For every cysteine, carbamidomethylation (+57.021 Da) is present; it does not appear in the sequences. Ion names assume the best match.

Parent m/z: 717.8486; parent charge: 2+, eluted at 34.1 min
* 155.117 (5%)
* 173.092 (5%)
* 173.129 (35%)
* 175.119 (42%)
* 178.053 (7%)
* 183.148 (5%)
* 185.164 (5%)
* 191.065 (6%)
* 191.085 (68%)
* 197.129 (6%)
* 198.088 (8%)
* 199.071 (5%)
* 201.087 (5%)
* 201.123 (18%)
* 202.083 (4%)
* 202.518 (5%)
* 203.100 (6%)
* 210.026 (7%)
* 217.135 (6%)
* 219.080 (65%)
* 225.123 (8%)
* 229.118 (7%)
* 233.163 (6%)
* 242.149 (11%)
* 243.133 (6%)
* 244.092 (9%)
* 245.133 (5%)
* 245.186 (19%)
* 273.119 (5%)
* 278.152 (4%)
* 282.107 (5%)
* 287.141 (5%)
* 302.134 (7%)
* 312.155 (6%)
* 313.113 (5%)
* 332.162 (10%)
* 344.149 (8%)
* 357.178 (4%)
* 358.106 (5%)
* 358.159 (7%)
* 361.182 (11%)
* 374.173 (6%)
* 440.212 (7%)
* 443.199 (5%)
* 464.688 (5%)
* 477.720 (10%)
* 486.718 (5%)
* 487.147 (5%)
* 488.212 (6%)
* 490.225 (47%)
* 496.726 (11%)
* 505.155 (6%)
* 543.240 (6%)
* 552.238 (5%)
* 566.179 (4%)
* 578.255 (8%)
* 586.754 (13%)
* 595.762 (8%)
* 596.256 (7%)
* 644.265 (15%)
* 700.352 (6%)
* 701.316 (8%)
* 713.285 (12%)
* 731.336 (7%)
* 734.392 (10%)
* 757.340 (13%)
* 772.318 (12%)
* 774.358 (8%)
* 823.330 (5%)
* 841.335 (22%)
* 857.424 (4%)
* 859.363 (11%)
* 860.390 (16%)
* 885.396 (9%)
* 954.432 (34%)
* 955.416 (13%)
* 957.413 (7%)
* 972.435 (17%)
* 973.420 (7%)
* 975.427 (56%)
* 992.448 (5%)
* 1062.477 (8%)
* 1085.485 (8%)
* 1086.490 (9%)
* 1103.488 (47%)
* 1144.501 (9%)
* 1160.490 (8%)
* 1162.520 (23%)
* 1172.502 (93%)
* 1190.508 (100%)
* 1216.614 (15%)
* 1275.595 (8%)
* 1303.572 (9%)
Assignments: y2 +IL = 245.186, y10 = 1216.614, b2 +SM = 219.080, b3 +L = 332.162, b7 = 860.390, b8 +D = 975.427, b8++ = 488.212, b9 +Q = 1103.488, b9++ = 552.238, b10 +S = 1190.508, b10++ = 595.762, y9-NH3 = 1086.490, b4-NH3 = 443.199, b6-H2O++ = 357.178, b8-H2O = 957.413, b9-H2O++ = 543.240, b10-H2O = 1172.502, b10-H2O++ = 586.754, a2 = 191.085, a10 = 1162.520, int. SI-CO = 173.129, int. SI = 201.123, int. ML-CO = 217.135, int. LQ = 242.149, int. QD = 244.092, int. ML = 245.133
Top hit: SMLQDREDQSIL
Probability: 99%
Chemical formula: C58H99N17O23S
Monoisotopic mass: 1433.6820 Da
Cleavages seen: 6 of 11
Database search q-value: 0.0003
Peptide ends: one end was not made by the enzyme

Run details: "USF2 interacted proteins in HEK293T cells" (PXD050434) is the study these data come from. Source organism: Homo sapiens. The sample: strain: HEK293T; material: cells; genotype: overexpression of GFP-USF2; treatment: GFP-Trap pull-down (bait GFP-USF2); extract: GFP-Trap eluate. Digested with trypsin. Recorded with HCD fragmentation (instrument: Orbitrap Exploris 240).